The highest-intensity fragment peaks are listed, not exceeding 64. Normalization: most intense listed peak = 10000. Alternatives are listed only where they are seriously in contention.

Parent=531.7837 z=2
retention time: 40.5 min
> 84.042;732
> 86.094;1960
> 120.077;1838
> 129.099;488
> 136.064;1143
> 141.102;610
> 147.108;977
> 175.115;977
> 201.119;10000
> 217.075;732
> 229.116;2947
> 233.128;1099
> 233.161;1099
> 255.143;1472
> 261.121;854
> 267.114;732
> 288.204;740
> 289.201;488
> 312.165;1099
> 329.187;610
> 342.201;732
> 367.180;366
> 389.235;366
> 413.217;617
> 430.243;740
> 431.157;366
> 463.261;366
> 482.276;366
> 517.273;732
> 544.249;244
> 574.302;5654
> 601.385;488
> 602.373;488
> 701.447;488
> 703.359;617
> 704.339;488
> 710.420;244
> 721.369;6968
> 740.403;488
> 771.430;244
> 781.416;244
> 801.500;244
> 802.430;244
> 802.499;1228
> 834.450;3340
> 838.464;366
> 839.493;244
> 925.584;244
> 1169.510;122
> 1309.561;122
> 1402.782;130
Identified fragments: 86.09: Imm-L/I, 175.12: y1, 201.12: a2, 229.12: b2, 255.14: y2-17, 312.17: y3-17, 329.19: y3, 342.20: b3, 413.22: y4-17, 430.24: y4, 517.27: y5, 574.30: y6, 703.36: y7-18, 704.34: y7-17, 721.37: y7, 834.45: y8
Best hit: DILFGSTGPR
ID confidence: 0.99
Also possible: -
Formula: C47H75N13O15; Monoisotopic mass: 1061.5506 Da; Precursor mass error: +2.2 ppm; Intensity explained: 67%; Bond coverage: 7 of 9; Neutral mass: 1061.553 Da

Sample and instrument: Digestion enzyme: trypsin.